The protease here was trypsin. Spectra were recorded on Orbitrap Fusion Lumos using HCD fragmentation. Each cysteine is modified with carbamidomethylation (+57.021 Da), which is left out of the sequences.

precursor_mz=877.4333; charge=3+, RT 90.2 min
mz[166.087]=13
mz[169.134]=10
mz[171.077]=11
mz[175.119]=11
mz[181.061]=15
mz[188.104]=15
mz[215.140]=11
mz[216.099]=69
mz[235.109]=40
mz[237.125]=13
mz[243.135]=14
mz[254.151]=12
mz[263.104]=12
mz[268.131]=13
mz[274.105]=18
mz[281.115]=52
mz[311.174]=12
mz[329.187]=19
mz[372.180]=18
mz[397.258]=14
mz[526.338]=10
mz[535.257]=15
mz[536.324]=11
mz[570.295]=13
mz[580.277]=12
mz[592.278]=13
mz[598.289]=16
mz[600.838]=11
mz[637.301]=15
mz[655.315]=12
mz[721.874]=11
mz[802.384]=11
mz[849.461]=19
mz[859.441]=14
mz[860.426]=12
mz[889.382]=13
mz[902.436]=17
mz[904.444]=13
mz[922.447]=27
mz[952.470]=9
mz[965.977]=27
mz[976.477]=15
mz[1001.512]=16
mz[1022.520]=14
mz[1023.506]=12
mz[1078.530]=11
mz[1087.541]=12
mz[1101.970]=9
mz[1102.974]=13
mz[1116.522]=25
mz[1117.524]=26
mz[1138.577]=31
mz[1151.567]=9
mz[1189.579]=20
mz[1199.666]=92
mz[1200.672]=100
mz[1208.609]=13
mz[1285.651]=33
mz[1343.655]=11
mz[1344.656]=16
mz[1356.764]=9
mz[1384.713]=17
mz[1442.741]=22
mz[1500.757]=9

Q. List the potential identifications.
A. SQLEEISGDSSLVFHVENFDHLK
Match confidence: 0.99

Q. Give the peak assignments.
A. {"397.258": "y3+ +HLK", "902.436": "y7+", "1001.512": "y8+ +V", "1138.577": "y9+ +H", "1285.651": "y10+ +F", "1384.713": "y11+ +V", "922.447": "y16++", "965.977": "y17++ +S", "1022.520": "y18++ +I", "1151.567": "y20++ +EE", "216.099": "b2+ +SQ", "329.187": "b3+ +L", "1117.524": "b20++", "1078.530": "y19-NH3++", "311.174": "b3-H2O+", "188.104": "a2+", "372.180": "internal-LEE"}

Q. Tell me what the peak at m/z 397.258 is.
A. m/z 397.258 is assigned as y3+, that is, the last 3 residues (HLK), charge 1+.

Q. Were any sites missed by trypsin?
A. No site was missed.

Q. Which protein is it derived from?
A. Collagen alpha-5(VI) chain (COL6A5, A8TX70), residues 769 to 791.